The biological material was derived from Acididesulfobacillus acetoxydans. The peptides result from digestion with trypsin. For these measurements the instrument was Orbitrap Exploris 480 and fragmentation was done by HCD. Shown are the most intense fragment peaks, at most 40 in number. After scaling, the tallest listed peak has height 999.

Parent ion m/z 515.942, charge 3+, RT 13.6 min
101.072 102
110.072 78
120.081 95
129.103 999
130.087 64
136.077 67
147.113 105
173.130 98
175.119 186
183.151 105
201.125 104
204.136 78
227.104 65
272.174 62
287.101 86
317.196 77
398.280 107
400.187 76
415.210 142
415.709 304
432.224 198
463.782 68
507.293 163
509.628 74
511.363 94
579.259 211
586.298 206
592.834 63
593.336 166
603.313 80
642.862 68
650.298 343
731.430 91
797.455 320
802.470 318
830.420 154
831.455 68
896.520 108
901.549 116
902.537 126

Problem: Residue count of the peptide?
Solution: The peptide is 16 residues long.

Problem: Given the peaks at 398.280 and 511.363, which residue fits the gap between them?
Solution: The gap comes to 113.083. The residue that fits is leucine or isoleucine (L/I), residue mass 113.084.

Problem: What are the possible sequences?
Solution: KVAVIGGGDVAM[+15.9949]DAAR
How sure: high

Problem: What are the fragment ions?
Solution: y1 175.119 | y3 317.196 | y4 432.224 | y5 579.259 | y6 650.298 | b4 398.280 | b5 511.363 | b9 797.455 | b10 896.520 | y6-CH4SO 586.298 | internal-GGGD 287.101